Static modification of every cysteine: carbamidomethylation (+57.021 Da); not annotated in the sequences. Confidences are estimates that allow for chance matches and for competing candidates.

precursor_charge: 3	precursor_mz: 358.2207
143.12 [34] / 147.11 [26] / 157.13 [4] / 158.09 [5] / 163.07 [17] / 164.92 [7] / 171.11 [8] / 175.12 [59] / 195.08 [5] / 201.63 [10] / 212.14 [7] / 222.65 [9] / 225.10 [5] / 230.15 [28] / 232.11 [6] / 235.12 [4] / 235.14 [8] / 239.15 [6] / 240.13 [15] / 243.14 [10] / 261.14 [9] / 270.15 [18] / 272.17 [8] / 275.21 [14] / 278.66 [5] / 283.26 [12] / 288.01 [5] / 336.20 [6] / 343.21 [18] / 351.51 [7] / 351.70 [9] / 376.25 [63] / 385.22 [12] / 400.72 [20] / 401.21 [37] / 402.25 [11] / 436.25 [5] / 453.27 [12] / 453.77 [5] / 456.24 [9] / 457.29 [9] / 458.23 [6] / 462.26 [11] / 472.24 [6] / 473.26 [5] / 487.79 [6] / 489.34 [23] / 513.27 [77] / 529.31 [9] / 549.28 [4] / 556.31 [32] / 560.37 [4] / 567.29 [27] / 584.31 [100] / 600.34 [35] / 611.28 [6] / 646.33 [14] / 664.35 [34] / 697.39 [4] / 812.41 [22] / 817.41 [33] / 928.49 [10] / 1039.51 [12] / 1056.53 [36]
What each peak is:
147.11  y1
275.21  y2
376.25  y3
489.34  y4
560.37  y5
230.15  y6+++
385.22  b3
513.27  b4
584.31  b5
697.39  b6
336.20  y6-NH3++
239.15  b2-NH3
567.29  b5-NH3
556.31  a5
Top hit: VREQAITKK
Chance of being right: 0.99
Mods: none
Formula: C46H85N15O14
Theoretical neutral mass: 1071.6400 Da
Precursor mass error: +0.2 ppm
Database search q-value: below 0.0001
Taxon: Homo sapiens
Measured neutral mass: 1071.640 Da
Residues whose order the peaks leave open: V1-E3

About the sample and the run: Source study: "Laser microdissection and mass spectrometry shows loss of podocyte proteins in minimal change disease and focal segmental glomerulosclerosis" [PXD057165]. Biological source: Homo sapiens. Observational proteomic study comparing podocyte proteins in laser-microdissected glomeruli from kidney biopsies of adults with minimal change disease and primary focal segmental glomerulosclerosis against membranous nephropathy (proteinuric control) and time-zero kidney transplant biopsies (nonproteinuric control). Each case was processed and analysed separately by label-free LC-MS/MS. FFPE kidney sections on PEN slides, deparaffinized; glomeruli laser-microdissected; proteins extracted by heating at 98°C in Tris/zwittergent, reduced with TCEP, alkylated with iodoacetamide, digested with trypsin/LysC; label-free LC-MS/MS on Q Exactive. Recorded for this sample: material: kidney glomeruli (laser-microdissected, FFPE biopsy); clinical group: membranous nephropathy. Protease used: trypsin. Tandem mass spectra were obtained on Q Exactive.